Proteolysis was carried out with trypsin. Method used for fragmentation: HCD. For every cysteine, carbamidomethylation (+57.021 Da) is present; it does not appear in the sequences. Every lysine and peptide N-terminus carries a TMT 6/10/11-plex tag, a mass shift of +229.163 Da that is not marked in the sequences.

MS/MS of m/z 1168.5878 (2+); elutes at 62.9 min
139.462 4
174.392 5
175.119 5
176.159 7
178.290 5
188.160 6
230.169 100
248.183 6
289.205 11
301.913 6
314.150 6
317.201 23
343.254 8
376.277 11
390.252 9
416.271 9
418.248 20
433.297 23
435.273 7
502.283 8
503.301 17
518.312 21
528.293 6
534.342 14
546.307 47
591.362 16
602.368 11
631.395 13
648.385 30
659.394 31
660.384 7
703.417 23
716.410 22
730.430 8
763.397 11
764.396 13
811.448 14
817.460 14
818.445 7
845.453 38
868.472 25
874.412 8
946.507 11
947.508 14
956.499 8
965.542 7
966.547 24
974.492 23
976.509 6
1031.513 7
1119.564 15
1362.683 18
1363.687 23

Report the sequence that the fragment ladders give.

Neutral mass 2335.161 Da (precursor m/z 1168.5878, 2+).

y series, C-terminal end first, starting from the mass of water plus a proton (19.018):
y1 376.277: +357.259 = K(+229.16)
y2 433.297: +57.020 = G
y3 534.342: +101.045 = T
y4 591.362: +57.020 = G
y5 648.385: +57.023 = G
y6 811.448: +163.063 = Y
y7 868.472: +57.024 = G
y? 1362.683: +494.211 = an unassigned stretch
MH+ exceeds the last y ion by 973.49, corresponding to an unassigned stretch

b ladder, read from the N-terminal end, beginning with a proton (1.007):
b1 317.201: +316.194 = S with the terminal +229.16
b2 418.248: +101.047 = T
b3 546.307: +128.059 = Q
b4 659.394: +113.087 = L/I
b5 716.410: +57.016 = G
b6 845.453: +129.043 = E
b7 974.492: +129.039 = E

Together the steps give STQLGEE[494.211 Da]GYGGTGK, with each open stretch written as its mass. Any L could be I.

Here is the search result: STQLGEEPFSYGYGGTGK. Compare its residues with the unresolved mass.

PFSY accounts for the 494.211 gap (calc. 494.217).
The whole peptide comes to 2335.174 Da, against 2335.161 measured.

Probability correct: 90%
Fragment assignments: 230.169 (whole tag), 289.205 (a1), 317.201 (b1), 376.277 (y1), 390.252 (a2), 416.271 (y2-NH3), 418.248 (b2), 433.297 (y2), 518.312 (a3), 528.293 (b3-H2O), 534.342 (y3), 546.307 (b3), 591.362 (y4), 631.395 (a4), 648.385 (y5), 659.394 (b4), 716.410 (b5), 811.448 (y6), 817.460 (a6), 845.453 (b6), 868.472 (y7), 946.507 (a7), 956.499 (b7-H2O), 974.492 (b7), 1362.683 (y11), 1363.687 (y11+i)